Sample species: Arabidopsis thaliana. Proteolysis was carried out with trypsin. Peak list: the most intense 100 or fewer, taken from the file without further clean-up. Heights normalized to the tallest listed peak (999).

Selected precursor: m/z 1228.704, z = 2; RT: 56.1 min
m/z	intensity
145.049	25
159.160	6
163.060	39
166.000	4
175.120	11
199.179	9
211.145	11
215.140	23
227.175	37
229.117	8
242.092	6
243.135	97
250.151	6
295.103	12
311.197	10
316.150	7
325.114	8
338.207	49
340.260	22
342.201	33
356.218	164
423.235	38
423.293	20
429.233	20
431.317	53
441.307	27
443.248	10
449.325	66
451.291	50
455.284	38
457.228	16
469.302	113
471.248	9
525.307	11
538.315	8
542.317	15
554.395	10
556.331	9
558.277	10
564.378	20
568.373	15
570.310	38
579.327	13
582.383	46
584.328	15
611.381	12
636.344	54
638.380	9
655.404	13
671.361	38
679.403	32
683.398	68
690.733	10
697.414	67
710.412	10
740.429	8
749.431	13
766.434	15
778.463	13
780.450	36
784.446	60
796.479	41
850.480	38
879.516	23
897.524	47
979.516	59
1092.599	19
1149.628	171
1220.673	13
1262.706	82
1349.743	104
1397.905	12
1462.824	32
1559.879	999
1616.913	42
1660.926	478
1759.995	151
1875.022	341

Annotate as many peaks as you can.
| m/z | ion |
|---|---|
| 175.120 | y1 +R |
| 423.235 | y3 +FT |
| 579.327 | y5 +GV |
| 636.344 | y6 +G |
| 749.431 | y7 +L |
| 850.480 | y8 +T |
| 979.516 | y9 +E |
| 1092.599 | y10 +I |
| 1149.628 | y11 +G |
| 1262.706 | y12 +L |
| 1349.743 | y13 +S |
| 1462.824 | y14 +L |
| 1559.879 | y15 +P |
| 780.450 | y15 2+ |
| 1660.926 | y16 +T |
| 1759.995 | y17 +V |
| 1875.022 | y18 +D |
| 243.135 | b2 +EL |
| 356.218 | b3 +L |
| 469.302 | b4 +L |
| 582.383 | b5 +L |
| 697.414 | b6 +D |
| 796.479 | b7 +V |
| 897.524 | b8 +T |
| 338.207 | b3-H2O |
| 451.291 | b4-H2O |
| 564.378 | b5-H2O |
| 679.403 | b6-H2O |
| 778.463 | b7-H2O |
| 879.516 | b8-H2O |
| 215.140 | a2 |
| 441.307 | a4 |
| 554.395 | a5 |
| 199.179 | int. LL-CO |
| 211.145 | int. PL |
| 227.175 | int. LL |
| 229.117 | int. LD |
| 316.150 | int. DVT |
| 340.260 | int. LLL |
| 342.201 | int. LLD |
| 429.233 | int. LDVT |
| 455.284 | int. LLLD |

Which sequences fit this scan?
ELLLLDVTPLSLGIETLGGVFTR
Conf.: high
Not ruled out: n/a

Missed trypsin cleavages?
Zero missed sites.

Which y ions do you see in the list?
y1, y3, y5, y6, y7, y8, y9, y10, y11, y12, y13, y14, y15, y16, y17 and y18.

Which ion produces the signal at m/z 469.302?
You are looking at b4 at m/z 469.302, which corresponds to the first 4 residues (ELLL), charge 1+.